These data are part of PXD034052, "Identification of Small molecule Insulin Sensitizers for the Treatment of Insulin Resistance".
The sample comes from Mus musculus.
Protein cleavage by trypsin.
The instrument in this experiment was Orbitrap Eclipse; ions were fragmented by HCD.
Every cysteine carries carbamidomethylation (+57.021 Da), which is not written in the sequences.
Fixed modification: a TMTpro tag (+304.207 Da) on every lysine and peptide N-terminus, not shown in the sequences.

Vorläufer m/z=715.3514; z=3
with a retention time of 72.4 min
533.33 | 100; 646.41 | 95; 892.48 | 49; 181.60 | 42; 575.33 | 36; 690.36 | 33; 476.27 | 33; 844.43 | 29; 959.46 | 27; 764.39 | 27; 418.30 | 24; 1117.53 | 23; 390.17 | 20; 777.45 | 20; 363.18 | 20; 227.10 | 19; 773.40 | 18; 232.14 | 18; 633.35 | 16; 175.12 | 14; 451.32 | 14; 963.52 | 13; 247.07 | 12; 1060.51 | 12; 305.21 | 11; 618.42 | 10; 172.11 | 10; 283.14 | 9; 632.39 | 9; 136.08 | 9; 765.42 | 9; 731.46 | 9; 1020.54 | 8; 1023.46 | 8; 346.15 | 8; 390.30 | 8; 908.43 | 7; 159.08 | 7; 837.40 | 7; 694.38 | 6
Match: LDLMDAGTDAM[Oxidation]DVLMGR - secure
Modified residues: oxidation on M11 | Monoisotopic mass: 2143.0284 Da | Matched intensity: 77% | Backbone bonds with an ion: 16 of 16 | Taxon: Mus musculus | Precursor neutral mass: 2143.032 Da
Fragment assignments:
159.08: internal GT
175.12: y1
232.14: y2
247.07: internal MD
305.21: tag ion
346.15: y3-NH3
363.18: y3
390.30: a1
418.30: b1
476.27: y4
533.33: b2
575.33: y5
618.42: a3
646.41: b3
690.36: y6
773.40: y7-CH4SO
777.45: b4
837.40: y7
844.43: y8-CH4SO
892.48: b5
908.43: y8
959.46: y9-CH4SO
963.52: b6
1020.54: b7
1023.46: y9
1060.51: y10-CH4SO
1117.53: y11-CH4SO